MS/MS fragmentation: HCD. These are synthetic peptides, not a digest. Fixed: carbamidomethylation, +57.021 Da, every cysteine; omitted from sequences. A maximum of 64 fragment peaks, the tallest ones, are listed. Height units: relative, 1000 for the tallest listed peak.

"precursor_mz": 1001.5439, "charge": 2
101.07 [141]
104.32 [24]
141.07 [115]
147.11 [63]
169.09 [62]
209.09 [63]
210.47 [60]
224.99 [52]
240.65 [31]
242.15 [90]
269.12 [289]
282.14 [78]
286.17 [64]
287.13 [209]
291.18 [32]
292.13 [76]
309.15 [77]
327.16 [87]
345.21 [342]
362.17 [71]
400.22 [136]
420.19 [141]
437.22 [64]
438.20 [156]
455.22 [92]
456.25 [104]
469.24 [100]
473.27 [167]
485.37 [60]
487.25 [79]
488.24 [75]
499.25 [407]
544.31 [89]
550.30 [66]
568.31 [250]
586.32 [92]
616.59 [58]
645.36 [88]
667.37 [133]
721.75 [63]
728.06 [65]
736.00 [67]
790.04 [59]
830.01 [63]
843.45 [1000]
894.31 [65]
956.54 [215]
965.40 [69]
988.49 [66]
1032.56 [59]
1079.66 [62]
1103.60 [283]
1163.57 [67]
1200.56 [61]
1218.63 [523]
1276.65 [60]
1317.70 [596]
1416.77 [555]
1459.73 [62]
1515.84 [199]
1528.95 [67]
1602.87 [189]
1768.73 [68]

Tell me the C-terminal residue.
Lysine (K)

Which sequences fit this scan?
GTQLSVVVDFLPTTAQPTK (99%)

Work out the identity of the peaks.
m/z 147.11: y1
m/z 345.21: y3
m/z 473.27: y4
m/z 544.31: y5
m/z 645.36: y6
m/z 843.45: y8
m/z 956.54: y9
m/z 1103.60: y10
m/z 1218.63: y11
m/z 1317.70: y12
m/z 1416.77: y13
m/z 1515.84: y14
m/z 1602.87: y15
m/z 287.13: b3
m/z 400.22: b4
m/z 487.25: b5
m/z 586.32: b6
m/z 456.25: y4-NH3
m/z 141.07: b2-H2O
m/z 269.12: b3-H2O
m/z 469.24: b5-H2O
m/z 568.31: b6-H2O
m/z 667.37: b7-H2O
m/z 242.15: int(QL)
m/z 309.15: int(QPT-H2O)
m/z 327.16: int(QPT)
m/z 362.17: int(VDF)
m/z 499.25: int(PTTAQ)
m/z 101.07: imm Q